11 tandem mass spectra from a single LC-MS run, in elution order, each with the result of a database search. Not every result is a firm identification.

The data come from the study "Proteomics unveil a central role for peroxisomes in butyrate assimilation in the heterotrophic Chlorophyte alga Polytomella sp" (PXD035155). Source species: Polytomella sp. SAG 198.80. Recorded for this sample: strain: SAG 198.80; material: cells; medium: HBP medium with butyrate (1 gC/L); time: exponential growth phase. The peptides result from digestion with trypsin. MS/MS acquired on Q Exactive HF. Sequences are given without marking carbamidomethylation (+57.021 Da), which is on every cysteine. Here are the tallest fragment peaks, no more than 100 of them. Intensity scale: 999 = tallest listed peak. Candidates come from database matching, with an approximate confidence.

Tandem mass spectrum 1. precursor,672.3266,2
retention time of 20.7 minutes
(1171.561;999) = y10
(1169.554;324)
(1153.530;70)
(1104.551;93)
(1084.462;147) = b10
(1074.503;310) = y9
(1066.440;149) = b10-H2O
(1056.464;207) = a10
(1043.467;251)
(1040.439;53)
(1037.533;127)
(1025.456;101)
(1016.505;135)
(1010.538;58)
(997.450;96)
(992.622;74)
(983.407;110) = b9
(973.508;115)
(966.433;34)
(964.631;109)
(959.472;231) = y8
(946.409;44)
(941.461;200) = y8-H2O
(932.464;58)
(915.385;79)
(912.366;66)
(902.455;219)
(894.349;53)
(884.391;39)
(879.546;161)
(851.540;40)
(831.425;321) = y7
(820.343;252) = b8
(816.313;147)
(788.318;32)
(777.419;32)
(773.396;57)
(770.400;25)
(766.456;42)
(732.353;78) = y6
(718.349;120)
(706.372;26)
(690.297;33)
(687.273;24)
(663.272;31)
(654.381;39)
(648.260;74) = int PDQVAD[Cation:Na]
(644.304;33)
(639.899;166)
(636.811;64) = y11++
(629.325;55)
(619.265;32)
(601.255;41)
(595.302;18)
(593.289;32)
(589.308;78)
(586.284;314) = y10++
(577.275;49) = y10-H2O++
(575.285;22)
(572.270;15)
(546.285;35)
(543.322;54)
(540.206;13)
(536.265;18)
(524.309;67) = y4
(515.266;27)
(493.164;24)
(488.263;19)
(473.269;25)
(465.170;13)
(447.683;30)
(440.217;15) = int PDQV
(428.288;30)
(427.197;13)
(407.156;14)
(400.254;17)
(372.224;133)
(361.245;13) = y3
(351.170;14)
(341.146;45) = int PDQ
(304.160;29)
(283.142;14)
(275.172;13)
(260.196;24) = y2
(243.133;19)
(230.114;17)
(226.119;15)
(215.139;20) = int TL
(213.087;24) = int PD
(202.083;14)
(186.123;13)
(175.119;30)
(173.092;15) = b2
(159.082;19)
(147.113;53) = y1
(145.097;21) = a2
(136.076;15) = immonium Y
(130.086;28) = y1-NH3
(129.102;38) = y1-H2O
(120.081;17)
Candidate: ATPDQVADYTLK, carrying a sodium ion in place of a proton (+21.982 Da) at an undetermined site
Probability: 0.90
Observed mass: 1342.639 Da

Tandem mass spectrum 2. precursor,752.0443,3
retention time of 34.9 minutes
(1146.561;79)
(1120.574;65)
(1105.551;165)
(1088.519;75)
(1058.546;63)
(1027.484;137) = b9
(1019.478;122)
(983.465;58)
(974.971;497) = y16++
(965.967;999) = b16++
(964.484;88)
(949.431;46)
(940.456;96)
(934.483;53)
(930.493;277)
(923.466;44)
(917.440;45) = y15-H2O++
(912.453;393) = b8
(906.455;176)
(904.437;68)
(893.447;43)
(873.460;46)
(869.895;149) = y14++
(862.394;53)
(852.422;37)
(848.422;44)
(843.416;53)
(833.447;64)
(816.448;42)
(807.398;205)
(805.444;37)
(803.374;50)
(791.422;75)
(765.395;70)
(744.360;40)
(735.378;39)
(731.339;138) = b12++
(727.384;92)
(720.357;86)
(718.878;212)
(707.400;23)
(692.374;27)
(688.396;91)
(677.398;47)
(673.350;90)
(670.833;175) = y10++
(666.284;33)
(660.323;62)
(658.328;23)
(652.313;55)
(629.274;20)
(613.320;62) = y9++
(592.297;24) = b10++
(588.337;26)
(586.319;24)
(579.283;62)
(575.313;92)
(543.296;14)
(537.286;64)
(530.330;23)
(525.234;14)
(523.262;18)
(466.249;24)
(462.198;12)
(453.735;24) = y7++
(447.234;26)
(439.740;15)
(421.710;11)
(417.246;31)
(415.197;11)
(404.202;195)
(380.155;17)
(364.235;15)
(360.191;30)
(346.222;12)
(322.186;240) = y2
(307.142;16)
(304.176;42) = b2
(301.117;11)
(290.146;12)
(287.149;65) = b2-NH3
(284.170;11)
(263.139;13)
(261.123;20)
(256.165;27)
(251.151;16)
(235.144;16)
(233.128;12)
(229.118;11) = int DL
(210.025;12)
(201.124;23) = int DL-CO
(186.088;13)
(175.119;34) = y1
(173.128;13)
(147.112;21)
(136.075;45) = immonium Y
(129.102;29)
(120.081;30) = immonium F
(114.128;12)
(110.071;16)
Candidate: FRPIPGEDDRYDLQIDFR as its M+2 isotope
Probability: 0.99
Mods: none
Theoretical neutral mass: 2251.1022 Da
Protein: Uncharacterized protein (PPAR00522_LOCUS6461, A0A7S0URQ0)
Observed mass: 2253.111 Da (M+2 peak)
Residues whose order the peaks leave open: F1-R2, P3-I4, P5-D8, L13-D16

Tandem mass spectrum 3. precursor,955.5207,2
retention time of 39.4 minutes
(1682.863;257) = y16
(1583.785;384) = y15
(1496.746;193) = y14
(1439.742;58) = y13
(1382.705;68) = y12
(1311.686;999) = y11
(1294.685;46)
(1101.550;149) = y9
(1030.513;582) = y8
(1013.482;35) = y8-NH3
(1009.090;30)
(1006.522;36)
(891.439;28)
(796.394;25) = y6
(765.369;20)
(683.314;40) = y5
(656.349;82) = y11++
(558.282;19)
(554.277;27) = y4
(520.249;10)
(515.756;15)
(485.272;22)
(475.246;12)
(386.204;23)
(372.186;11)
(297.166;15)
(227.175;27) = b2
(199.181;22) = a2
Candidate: IIVSGGAPLAPHIETFMR as its M+1 isotope
Probability: 0.99
Mods: none
Theoretical neutral mass: 1908.0291 Da
Protein: Long-chain-fatty-acid--CoA ligase (PPAR00522_LOCUS1212, A0A7S0UJY6)
Observed mass: 1909.027 Da (M+1 peak)
Residues whose order the peaks leave open: P8-L9, P11-H12, T15-R18

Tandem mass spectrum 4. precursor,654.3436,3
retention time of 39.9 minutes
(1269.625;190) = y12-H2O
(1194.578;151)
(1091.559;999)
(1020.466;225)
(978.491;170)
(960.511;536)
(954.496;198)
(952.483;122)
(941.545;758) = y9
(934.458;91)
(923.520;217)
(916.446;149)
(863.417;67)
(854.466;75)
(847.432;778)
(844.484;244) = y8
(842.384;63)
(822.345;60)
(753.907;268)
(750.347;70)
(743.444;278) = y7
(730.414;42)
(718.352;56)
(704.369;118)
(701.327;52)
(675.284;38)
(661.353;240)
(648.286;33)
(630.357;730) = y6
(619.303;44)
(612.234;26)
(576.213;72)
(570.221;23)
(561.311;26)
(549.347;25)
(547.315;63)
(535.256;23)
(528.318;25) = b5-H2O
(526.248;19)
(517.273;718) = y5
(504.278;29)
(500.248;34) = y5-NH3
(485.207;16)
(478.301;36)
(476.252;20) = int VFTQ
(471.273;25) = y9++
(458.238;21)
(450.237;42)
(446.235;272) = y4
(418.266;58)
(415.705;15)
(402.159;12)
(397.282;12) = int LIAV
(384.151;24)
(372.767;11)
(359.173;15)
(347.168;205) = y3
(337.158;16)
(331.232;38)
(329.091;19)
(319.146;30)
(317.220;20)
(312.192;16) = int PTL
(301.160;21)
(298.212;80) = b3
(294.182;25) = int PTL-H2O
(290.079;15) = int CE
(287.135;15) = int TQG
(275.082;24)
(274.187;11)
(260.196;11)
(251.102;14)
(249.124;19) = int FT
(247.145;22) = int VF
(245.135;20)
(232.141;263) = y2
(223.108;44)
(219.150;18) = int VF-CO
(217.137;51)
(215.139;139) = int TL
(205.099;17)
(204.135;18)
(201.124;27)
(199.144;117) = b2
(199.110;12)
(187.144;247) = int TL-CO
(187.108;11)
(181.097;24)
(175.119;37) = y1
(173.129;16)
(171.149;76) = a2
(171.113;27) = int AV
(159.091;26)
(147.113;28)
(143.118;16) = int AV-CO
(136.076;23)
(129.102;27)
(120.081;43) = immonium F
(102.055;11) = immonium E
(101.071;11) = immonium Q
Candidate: VVVFTQGCEPTLIAVN[Deamidated]GR
Probability: 0.99
Mods: deamidation on N16
Theoretical neutral mass: 1960.0088 Da
Mass error: +0.1 ppm
Protein: Adenosine kinase (PPAR00522_LOCUS11291, A0A7S0YGI6)
Observed mass: 1960.009 Da
Residues whose order the peaks leave open: F4-E9

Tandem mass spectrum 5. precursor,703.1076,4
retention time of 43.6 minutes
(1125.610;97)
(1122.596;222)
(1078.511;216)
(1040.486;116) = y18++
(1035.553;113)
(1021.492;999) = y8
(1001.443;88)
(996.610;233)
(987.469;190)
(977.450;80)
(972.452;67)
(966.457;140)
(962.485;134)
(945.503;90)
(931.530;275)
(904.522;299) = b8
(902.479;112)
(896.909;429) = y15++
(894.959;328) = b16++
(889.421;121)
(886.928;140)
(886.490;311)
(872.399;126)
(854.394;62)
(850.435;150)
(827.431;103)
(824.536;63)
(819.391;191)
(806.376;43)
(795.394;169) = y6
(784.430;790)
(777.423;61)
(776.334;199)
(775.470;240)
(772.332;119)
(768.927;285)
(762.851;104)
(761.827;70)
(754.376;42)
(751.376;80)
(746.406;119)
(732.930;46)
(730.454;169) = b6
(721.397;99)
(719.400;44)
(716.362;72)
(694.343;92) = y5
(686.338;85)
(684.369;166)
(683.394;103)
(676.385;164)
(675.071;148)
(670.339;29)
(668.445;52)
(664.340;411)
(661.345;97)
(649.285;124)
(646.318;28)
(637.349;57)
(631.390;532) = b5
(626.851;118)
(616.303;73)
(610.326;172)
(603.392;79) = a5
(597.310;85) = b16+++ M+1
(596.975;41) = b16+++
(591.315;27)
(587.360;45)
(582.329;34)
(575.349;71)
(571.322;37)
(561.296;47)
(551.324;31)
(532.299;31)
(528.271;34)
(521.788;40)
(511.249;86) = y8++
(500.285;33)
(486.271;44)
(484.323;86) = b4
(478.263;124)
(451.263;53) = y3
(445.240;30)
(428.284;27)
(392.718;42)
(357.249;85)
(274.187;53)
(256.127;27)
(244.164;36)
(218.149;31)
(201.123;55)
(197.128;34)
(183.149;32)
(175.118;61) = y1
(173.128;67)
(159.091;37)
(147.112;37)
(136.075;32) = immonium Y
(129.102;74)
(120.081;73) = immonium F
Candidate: RIITFVSSIGNVINHDPETNEYLR plus a sodium ion in place of a proton (+21.982 Da), site not determined
Probability: 0.40
Observed mass: 2808.401 Da

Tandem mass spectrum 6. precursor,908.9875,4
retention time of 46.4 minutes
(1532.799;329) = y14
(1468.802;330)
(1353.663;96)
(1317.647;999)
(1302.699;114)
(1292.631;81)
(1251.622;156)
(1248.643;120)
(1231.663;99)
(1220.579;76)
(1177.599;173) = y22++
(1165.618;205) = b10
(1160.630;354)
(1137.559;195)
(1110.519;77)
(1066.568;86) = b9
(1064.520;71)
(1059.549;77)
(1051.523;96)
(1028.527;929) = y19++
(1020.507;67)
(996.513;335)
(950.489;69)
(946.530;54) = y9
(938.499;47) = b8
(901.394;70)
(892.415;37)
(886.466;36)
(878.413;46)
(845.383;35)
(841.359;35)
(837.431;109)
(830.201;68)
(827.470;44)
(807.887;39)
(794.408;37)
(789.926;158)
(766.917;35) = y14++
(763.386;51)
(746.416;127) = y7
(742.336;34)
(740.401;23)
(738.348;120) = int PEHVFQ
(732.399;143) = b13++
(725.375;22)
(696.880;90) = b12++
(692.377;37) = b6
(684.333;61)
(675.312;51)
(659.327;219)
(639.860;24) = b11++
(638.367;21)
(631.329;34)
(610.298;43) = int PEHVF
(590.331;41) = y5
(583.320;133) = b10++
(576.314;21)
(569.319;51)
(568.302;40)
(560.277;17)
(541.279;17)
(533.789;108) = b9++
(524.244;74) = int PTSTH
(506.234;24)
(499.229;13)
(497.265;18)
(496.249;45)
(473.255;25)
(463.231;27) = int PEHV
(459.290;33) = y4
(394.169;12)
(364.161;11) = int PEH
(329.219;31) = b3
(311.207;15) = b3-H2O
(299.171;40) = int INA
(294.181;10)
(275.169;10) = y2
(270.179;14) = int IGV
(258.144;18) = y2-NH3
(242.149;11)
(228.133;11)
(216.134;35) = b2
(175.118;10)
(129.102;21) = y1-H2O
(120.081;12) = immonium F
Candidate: SKIPEHVFQVINALPTSTHPM[Oxidation]TQLSIGVMALQK as its M+1 isotope
Probability: 0.98
Mods: oxidation on M21
Theoretical neutral mass: 3630.9266 Da
Protein: Citrate synthase (PPAR00522_LOCUS15355, A0A6U0X887)
Observed mass: 3631.921 Da (M+1 peak)
Residues whose order the peaks leave open: S1-K2, P4-H6, V7-F8, P15-H19, P20-L24, S25-I26, G27-V28, A30-L31, Q32-K33

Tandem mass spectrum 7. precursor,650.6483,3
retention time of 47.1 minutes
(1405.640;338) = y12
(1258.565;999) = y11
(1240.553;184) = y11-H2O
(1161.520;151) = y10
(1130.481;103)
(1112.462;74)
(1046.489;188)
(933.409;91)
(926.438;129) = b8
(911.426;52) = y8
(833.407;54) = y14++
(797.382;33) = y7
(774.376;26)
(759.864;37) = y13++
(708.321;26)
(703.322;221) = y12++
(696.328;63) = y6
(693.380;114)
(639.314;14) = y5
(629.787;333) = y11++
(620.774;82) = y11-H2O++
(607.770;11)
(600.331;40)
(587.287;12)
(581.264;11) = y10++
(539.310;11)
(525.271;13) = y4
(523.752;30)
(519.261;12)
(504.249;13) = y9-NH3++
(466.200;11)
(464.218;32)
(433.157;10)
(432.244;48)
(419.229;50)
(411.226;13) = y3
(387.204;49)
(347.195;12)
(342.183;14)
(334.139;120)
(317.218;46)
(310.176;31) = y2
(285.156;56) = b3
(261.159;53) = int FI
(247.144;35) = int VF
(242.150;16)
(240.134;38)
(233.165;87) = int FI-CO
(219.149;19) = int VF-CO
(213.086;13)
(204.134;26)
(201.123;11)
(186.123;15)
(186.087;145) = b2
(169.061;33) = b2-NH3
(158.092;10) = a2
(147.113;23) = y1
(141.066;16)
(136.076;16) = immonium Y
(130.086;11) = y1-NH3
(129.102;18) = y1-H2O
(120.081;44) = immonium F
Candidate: ANVFIFPDLNTGNNTYK with a sodium ion in place of a proton (+21.982 Da); the site is not settled
Probability: 0.90
Protein: Phosphate acetyltransferase (PPAR00522_LOCUS16379, A0A7S0VCB8)
Observed mass: 1948.923 Da

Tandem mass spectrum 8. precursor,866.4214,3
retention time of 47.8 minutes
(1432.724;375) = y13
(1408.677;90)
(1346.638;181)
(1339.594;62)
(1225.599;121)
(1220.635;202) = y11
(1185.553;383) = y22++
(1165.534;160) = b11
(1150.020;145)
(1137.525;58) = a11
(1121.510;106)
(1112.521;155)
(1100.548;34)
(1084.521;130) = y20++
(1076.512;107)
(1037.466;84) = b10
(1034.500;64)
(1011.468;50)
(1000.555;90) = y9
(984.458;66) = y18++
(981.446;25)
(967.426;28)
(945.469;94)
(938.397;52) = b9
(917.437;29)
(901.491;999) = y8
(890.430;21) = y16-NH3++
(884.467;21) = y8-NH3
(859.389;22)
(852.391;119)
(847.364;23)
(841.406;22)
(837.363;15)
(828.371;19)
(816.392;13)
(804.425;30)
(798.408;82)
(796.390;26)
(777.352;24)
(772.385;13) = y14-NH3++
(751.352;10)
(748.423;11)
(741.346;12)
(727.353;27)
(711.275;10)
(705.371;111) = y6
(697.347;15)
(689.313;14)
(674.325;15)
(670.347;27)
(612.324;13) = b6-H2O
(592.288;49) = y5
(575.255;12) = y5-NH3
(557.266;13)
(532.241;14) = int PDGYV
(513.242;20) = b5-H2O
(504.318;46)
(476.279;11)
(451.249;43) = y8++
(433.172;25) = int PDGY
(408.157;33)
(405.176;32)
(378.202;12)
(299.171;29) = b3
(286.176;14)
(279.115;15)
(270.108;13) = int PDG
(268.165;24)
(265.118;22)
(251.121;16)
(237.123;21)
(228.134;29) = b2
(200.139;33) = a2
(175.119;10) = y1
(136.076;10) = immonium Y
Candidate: NIAMTVGNDVQPDGYVPVICGLSR plus a sodium ion in place of a proton (+21.982 Da), site not determined
Probability: 0.90
Protein: 2-isopropylmalate synthase (PPAR00522_LOCUS18002, A0A7S0VD69)
Observed mass: 2596.242 Da

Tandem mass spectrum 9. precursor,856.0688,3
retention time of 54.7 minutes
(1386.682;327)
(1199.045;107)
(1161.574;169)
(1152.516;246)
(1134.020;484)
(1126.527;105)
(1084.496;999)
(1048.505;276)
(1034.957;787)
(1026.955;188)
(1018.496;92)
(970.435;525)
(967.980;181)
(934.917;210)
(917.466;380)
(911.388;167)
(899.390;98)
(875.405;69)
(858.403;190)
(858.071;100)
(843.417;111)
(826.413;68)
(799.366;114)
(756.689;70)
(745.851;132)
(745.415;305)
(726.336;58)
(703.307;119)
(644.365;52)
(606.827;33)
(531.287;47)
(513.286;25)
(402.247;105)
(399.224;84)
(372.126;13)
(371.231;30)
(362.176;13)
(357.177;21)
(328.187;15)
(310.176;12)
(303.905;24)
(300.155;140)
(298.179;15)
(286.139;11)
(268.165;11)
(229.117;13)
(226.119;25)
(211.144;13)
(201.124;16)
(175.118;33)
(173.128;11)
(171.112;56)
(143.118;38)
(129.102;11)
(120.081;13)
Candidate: none found
Observed mass: 2565.185 Da

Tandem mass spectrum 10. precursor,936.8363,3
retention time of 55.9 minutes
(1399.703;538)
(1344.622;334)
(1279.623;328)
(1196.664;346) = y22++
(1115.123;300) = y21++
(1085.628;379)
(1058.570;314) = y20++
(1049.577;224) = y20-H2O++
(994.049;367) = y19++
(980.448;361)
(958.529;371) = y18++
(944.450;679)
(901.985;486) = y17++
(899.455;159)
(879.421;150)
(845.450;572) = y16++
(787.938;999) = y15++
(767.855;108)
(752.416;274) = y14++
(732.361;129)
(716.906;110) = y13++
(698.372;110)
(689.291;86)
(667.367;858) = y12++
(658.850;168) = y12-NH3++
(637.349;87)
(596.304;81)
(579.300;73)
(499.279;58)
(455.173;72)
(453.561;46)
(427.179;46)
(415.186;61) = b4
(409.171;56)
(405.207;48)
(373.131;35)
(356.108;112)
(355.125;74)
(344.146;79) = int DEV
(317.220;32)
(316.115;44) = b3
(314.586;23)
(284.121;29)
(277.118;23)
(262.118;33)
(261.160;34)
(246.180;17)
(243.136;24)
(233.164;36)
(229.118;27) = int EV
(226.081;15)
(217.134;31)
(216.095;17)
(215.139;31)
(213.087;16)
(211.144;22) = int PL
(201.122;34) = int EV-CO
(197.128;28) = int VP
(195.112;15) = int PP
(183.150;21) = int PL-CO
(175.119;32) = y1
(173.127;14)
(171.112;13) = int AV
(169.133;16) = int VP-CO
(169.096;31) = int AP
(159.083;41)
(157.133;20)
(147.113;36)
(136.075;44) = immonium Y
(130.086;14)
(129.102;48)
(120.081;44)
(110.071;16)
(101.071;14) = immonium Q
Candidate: ADEVYLQ[Deamidated]ALLDAAVPPQAPLREQAAR as its M+2 isotope
Probability: 0.90
Mods: deamidation on Q7
Theoretical neutral mass: 2805.4661 Da
Protein: Uncharacterized protein (PPAR00522_LOCUS4017, A0A7S0US36)
Observed mass: 2807.487 Da (M+2 peak)
Residues whose order the peaks leave open: A1-E3, P15-A25

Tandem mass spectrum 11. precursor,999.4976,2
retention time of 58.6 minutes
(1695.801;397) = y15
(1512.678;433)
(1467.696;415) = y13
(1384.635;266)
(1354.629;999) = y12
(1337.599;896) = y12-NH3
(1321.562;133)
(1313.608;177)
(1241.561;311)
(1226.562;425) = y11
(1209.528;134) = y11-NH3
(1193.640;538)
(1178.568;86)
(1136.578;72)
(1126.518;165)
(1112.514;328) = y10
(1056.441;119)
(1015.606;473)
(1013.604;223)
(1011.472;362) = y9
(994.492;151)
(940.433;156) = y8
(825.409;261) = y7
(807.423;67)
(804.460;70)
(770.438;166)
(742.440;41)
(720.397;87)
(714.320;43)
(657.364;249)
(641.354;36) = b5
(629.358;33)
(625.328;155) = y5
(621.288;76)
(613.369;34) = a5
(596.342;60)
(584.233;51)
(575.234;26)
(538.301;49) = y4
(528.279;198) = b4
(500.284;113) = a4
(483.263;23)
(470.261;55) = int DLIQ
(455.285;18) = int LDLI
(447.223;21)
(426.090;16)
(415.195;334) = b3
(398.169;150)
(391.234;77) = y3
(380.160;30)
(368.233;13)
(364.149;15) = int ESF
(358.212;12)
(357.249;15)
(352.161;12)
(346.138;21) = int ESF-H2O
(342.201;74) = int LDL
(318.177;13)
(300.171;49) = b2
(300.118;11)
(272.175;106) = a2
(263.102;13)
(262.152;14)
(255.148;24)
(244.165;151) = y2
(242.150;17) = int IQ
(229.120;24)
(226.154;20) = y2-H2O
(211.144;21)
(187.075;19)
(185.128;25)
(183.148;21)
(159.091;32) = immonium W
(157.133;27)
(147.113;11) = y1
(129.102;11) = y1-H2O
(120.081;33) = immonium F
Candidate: WLDLIQNTADAESFFPK as its M+3 isotope
Probability: 0.99
Mods: none
Theoretical neutral mass: 1993.9785 Da
Protein: tRNA-binding domain-containing protein (PPAR00522_LOCUS20775, A0A7S0VRF5)
Observed mass: 1996.981 Da (M+3 peak)
Residues whose order the peaks leave open: W1-L2, A11-E12